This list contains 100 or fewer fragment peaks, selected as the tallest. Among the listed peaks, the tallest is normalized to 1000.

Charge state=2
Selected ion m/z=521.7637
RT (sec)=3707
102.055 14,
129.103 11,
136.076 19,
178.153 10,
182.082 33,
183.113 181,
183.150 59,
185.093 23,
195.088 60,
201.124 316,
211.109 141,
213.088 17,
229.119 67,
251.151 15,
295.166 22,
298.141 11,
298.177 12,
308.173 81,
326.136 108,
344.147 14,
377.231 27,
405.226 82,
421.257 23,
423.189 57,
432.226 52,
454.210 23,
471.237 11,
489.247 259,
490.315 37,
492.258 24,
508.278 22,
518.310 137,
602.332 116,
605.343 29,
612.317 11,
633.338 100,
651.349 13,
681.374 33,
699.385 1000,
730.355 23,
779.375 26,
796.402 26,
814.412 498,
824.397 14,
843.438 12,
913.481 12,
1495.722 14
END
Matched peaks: 182.08: y1 | 295.17: y2 | 432.23: y3 | 489.25: y4 | 602.33: y5 | 699.39: y6 | 814.41: y7 | 913.48: y8 | 229.12: b2 | 344.15: b3 | 471.24: y4-18 | 796.40: y7-18 | 211.11: b2-18 | 326.14: b3-18 | 423.19: b4-18 | 730.36: b7-18 | 843.44: b8-18 | 102.06: a1 | 201.12: a2 | 185.09: int(DP-28) | 195.09: int(GH) | 213.09: int(DP) | 251.15: int(HL) | 308.17: int(IGH) | 405.23: int(PIGH) | 421.26: int(IGHL) | 518.31: int(PIGHL) | 136.08: immonium Y
Leading candidate: EVDPIGHLY [99%]
Mods: none
Theoretical neutral mass: 1041.5131 Da
Precursor error: -0.3 ppm
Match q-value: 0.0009
From protein: Melanoma-associated antigen 3 (MAGEA3, P43357)
Position in protein: 168-176
Observed mass: 1041.513 Da

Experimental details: The sample comes from Homo sapiens. Recorded for this sample: strain: HCT116; material: colon cancer cells. There was no protease digestion in this experiment. Analysis was carried out on Orbitrap Fusion Lumos.